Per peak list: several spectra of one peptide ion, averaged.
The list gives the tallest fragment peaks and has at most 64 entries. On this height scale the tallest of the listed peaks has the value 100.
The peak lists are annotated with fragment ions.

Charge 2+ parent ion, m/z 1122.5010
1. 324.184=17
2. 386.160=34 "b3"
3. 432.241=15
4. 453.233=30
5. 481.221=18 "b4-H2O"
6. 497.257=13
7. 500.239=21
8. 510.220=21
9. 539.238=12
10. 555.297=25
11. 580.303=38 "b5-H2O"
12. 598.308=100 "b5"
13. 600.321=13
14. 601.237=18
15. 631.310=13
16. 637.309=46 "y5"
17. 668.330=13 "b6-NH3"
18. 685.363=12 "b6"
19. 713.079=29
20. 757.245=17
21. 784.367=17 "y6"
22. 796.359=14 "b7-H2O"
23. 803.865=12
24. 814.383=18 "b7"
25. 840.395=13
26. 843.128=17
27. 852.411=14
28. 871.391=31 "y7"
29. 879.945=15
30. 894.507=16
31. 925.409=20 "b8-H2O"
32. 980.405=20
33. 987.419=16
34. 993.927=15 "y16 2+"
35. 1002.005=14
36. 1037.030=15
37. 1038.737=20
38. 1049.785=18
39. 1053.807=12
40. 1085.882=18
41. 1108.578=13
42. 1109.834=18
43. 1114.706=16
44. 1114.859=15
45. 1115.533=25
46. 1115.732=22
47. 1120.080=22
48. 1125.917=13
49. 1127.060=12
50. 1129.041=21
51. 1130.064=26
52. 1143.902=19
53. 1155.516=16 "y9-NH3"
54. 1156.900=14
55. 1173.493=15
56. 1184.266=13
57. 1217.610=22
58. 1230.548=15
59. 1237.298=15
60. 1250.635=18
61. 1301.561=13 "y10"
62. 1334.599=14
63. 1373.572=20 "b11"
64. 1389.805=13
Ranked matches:
  EQQIVSEEEWDSFMSMLR [near certain, 99%]
Theoretical neutral mass: 2242.9875 Da; Bonds covered: 9 of 17

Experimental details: The specimen is from Zea mays. Fragmented by CID.